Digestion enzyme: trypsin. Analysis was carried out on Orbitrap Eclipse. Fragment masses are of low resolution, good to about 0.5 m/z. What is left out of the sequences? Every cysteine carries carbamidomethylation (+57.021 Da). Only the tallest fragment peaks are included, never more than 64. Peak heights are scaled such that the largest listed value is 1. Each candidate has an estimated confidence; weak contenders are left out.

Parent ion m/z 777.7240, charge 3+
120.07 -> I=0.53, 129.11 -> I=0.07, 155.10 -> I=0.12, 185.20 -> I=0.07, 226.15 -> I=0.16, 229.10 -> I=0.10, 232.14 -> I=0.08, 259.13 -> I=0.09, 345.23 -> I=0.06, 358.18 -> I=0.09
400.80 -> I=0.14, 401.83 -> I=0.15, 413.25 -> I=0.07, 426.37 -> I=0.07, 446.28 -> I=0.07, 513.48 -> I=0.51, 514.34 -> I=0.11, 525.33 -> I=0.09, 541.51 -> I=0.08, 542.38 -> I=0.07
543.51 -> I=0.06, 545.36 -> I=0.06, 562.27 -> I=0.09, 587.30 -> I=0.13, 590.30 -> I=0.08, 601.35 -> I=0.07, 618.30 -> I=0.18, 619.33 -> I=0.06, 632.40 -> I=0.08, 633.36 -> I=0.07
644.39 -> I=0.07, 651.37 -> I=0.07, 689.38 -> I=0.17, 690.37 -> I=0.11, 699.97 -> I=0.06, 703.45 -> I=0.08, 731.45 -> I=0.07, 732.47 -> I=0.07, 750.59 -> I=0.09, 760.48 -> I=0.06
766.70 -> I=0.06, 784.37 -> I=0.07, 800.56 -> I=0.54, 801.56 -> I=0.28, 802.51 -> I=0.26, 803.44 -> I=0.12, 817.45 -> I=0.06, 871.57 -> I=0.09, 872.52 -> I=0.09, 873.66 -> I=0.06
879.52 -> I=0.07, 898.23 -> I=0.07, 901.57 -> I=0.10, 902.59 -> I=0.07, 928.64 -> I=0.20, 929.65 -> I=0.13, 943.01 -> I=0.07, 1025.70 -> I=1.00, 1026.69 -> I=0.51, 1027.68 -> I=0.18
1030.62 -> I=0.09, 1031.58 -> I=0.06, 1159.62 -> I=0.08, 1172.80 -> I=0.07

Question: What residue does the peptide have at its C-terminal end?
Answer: K (lysine).

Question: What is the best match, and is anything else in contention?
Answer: ACETGVALVEEFPGAPASVAVEK - 99%

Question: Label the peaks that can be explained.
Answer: 120.07: imm(F), 129.11: y1-H2O, 232.14: b2, 400.80: y8++, 401.83: b8++, 446.28: y4, 513.48: y11++, 545.36: y5, 587.30: y12++, 618.30: b6, 619.33: b6 13C, 632.40: y6, 651.37: y13++, 689.38: b7, 703.45: y7, 766.70: b15++, 784.37: b8-H2O, 800.56: y8, 801.56: y8 13C, 871.57: y9, 898.23: y18-H2O++, 901.57: b9, 928.64: y10, 929.65: y10 13C, 1025.70: y11, 1026.69: y11 13C, 1030.62: b10, 1031.58: b10 13C, 1159.62: b11, 1172.80: y12

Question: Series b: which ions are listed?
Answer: b2, b6, b7, b8, b9, b10, b11 and b15.

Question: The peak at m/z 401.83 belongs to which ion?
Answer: The signal at m/z 401.83 corresponds to b8++, namely the first 8 residues (ACETGVAL), charge 2+.

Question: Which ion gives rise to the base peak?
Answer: It is y11 at m/z 1025.70: the last 11 residues (PGAPASVAVEK), charge 1+.

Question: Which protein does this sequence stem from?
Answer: Cytosolic Fe-S cluster assembly factor NUBP1 homolog (TGME49_280730, A0A125YQ56), residues 371 to 393.